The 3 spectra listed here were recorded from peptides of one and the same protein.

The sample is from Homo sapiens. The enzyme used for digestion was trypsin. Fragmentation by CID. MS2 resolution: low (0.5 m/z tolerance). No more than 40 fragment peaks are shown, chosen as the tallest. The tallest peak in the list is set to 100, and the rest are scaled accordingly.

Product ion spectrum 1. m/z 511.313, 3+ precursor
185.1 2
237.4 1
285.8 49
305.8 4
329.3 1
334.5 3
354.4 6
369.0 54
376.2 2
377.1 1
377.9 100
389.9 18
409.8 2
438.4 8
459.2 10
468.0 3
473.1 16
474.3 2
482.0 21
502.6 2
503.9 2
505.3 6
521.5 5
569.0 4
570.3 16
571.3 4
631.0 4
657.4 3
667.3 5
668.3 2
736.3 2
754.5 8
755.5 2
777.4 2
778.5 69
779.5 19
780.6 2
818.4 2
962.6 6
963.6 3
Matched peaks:
ion	m/z
y1 +K(tmt)	376.2
y3 +PP	570.3
y3^2+	285.8
y4 +S	657.4
y5 +P	754.5
y5^2+	377.9
b5^2+	354.4
b6 +A	778.5
b6^2+	389.9
b7^2+ +P	438.4
b8 +S	962.6
b8^2+	482.0
y5-H2O	736.3
y5-H2O^2+	369.0
b9-H2O^2+	521.5
p-H2O^3+	505.3
y3 M+1	571.3
y5 M+1	755.5
b6 M+1	779.5
b8 M+1	963.6
Plausible peptides: {"(tmt)-VSPPPAPSPPK(tmt)": "99%"}

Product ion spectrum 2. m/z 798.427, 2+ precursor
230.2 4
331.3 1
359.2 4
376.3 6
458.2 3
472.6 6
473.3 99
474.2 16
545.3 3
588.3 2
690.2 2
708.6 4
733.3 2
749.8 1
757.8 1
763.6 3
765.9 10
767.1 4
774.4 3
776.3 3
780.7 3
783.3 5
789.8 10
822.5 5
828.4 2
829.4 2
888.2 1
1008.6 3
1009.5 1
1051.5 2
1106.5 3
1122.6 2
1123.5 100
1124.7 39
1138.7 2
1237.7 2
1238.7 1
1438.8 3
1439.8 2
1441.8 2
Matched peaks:
ion	m/z
y1 +K(tmt)	376.3
y2 +P	473.3
y3 +D	588.3
y4 +W	774.4
y6 +YN	1051.5
y7 +S	1138.7
y8 +V	1237.7
b2 +(tmt)-EV	458.2
b3 +S	545.3
b5 +YN	822.5
b6 +W	1008.6
b7 +D	1123.5
b7-NH3	1106.5
a1	331.3
p-H2O^2+	789.8
y2 M+1	474.2
b6 M+1	1009.5
b7 M+1	1124.7
y8 M+1	1238.7
Plausible peptides: {"(tmt)-EVSYNWDPK(tmt)": "99%"}

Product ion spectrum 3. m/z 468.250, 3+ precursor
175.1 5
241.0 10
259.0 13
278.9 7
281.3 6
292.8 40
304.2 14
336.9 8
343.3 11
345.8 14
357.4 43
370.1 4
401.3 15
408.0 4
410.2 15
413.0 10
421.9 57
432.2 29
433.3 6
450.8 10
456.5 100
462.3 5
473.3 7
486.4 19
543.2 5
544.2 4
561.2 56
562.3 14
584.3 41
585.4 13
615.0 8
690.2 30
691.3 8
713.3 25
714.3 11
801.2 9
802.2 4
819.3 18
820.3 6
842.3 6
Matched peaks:
ion	m/z
y1 +R	175.1
y2 +E	304.2
y3 +Q	432.2
y4 +E	561.2
y4^2+	281.3
y5 +E	690.2
y5^2+	345.8
y6 +E	819.3
y6^2+	410.2
b1 +(tmt)-L	343.3
b3 +LQ	584.3
b3^2+	292.8
b4 +E	713.3
b4^2+	357.4
b5 +E	842.3
b5^2+	421.9
b6^2+ +E	486.4
b8^2+ +QE	615.0
y4-H2O	543.2
y6-H2O	801.2
y6-H2O^2+	401.3
p-H2O^3+	462.3
y3 M+1	433.3
y4 M+1	562.3
b3 M+1	585.4
y5 M+1	691.3
b4 M+1	714.3
y6 M+1	820.3
Plausible peptides: {"(tmt)-LLQEEEQER": "99%"}

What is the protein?
Insulin receptor substrate 4 (IRS4, O14654).

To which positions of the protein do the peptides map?
VSPPPAPSPPK (750-760), EVSYNWDPK (844-852), LLQEEEQER (1074-1082).

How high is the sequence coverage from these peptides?
covered=29; length=1257 residues; coverage=2%